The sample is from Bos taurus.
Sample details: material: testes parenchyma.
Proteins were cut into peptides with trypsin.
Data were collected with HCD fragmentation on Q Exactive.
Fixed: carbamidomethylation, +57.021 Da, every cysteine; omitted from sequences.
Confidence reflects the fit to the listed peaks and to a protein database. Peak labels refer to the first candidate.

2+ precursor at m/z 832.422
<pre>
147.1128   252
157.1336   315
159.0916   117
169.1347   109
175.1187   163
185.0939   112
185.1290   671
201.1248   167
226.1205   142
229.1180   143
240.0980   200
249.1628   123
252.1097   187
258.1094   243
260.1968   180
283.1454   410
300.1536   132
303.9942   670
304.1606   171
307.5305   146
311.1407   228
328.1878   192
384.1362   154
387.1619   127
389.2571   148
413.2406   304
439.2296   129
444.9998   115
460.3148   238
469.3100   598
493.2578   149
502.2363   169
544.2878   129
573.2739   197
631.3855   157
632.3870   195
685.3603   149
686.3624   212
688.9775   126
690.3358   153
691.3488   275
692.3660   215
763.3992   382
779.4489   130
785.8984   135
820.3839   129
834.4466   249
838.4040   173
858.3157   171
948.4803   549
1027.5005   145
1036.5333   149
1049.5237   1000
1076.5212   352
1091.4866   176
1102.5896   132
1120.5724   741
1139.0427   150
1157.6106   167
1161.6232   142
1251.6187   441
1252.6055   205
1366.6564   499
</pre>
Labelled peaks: none made
Sequence: unidentified
Precursor neutral mass: 1662.829 Da